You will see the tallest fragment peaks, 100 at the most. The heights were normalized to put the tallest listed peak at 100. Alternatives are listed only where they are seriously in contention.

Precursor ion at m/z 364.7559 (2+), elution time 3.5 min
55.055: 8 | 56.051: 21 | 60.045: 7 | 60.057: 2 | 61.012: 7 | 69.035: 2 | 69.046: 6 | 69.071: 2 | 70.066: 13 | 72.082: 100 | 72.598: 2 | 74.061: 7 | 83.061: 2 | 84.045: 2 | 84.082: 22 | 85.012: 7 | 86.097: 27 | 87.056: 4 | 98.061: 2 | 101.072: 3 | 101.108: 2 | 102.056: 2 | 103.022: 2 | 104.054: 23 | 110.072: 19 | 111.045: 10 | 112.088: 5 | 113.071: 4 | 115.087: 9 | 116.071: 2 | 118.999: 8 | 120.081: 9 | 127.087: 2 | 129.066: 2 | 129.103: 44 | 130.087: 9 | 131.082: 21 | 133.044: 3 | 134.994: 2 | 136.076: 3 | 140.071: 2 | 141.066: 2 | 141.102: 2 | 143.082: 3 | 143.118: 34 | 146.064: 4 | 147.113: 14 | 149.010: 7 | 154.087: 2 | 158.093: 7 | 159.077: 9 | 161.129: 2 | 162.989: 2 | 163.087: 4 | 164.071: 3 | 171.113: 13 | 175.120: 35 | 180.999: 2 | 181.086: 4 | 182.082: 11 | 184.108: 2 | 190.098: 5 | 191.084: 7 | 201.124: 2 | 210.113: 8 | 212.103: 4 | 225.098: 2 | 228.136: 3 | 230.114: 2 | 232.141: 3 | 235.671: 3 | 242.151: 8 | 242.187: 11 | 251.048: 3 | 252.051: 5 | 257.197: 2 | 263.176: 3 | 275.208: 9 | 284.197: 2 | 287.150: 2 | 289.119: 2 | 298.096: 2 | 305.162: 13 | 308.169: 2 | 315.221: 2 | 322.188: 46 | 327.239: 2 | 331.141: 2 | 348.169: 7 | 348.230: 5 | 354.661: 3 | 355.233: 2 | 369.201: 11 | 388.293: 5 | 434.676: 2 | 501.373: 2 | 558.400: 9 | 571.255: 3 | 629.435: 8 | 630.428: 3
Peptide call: VAGILKK - moderate, 80%; else VAGLIKK - very low, 15%
Leucine and isoleucine cannot be told apart here.
Measured neutral mass: 727.497 Da
Fragment matches (first sequence):
72.082: imm V
84.082: imm K-NH3
86.097: imm L/I
101.108: imm K
129.103: y1-H2O
130.087: y1-NH3
143.118: a2
147.113: y1
171.113: b2
228.136: b3
242.151: int(AGI)
257.197: y2-H2O
275.208: y2
284.197: int(GIL)
315.221: y6^2
355.233: int(AGIL)
388.293: y3
501.373: y4
558.400: y5
629.435: y6

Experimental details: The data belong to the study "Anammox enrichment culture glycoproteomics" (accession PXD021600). Species in the dataset: Candidatus Kuenenia stuttgartensis and Candidatus Brocadia sapporoensis. The sample: material: enrichment culture biomass. Enzyme used for proteolysis: trypsin. Acquisition details: instrument Q Exactive, fragmentation HCD.